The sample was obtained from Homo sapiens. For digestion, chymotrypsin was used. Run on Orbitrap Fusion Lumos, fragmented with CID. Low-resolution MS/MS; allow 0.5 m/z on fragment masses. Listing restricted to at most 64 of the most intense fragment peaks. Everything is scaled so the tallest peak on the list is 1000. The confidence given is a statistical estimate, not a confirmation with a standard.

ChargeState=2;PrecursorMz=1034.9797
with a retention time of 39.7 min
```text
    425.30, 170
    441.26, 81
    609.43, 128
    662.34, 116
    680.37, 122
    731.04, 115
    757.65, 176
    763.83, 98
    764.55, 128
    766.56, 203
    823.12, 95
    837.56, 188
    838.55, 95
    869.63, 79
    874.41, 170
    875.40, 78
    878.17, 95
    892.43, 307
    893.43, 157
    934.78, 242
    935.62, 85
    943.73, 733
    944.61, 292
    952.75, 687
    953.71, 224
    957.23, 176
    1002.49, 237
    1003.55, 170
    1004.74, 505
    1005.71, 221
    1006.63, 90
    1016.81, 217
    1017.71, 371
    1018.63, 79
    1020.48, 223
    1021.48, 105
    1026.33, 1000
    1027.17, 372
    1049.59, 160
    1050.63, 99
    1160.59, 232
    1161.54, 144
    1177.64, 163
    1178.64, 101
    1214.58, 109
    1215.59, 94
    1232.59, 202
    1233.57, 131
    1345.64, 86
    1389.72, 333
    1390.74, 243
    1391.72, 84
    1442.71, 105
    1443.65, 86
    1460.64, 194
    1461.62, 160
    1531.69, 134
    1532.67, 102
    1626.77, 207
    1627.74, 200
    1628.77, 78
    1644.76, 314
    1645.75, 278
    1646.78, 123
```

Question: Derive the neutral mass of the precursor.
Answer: Take the m/z, subtract 1.00728, multiply what remains by 2, and you get 2067.945 Da.

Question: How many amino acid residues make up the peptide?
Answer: Length: 18 residues.

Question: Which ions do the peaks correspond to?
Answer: y3 425.30, y5 609.43, y7 837.56, y9 1049.59, y10 1177.64, y12 1389.72, y13²⁺ 763.83, y17²⁺ 957.23, b6 680.37, b8 892.43, b9 1020.48, b11 1232.59, b12 1345.64, b13 1460.64, b13²⁺ 731.04, b14 1531.69, b14²⁺ 766.56, b15 1644.76, b15²⁺ 823.12, y10-NH3 1160.59, b6-H2O 662.34, b8-H2O 874.41, b9-H2O 1002.49, b11-H2O 1214.58, b13-H2O 1442.71, b15-H2O 1626.77, y15²⁺ or b16-H2O²⁺ 878.17, b17²⁺ or y8 952.75, precursor-H2O²⁺ 1026.33, y7 iso1 838.55, b8 iso1 893.43, b9-H2O iso1 1003.55, b9 iso1 1021.48, y9 iso1 1050.63, y10-NH3 iso1 1161.54, y10 iso1 1178.64, b11-H2O iso1 1215.59, b11 iso1 1233.57, y12 iso1 1390.74, b13 iso1 1461.62, b14 iso1 1532.67, b15 iso1 1645.75

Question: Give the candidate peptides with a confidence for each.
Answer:
#1 (ac)-NGTLDHPDQPDLDAIKMF 0.99